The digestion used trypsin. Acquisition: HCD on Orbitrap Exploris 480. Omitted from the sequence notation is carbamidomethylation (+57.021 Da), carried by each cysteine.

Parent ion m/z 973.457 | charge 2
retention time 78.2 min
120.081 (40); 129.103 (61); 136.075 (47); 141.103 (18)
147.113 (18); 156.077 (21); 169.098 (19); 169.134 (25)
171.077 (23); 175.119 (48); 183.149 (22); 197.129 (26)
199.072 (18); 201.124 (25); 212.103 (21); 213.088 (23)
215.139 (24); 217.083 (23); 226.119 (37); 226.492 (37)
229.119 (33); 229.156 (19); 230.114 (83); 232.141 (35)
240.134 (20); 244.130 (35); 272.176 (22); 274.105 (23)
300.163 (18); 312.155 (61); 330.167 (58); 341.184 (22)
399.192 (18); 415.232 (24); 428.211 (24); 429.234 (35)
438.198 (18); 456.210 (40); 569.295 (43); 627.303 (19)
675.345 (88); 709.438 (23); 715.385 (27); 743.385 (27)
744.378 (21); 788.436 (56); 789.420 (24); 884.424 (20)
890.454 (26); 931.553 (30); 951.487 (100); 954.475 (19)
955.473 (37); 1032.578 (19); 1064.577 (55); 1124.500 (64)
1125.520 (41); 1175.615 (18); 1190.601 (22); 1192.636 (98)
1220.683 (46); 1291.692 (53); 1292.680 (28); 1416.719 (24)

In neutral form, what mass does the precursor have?
Taking the proton mass 1.00728 off the m/z and then multiplying by 2 gives 1944.899 Da.

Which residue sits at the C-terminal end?
It is arginine (R).

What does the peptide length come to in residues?
Peptide length = 17 residues.

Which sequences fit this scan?
SADM[Oxidation]SM[Oxidation]VQLYISNEIGR - almost certain, 99%

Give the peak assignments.
951.487: y8
1192.636: y10
675.345: y6
788.436: y7
1064.577: y9
1291.692: y11
175.119: y1
136.075: Y immonium
232.141: y2
274.105: b3
1175.615: y10-NH3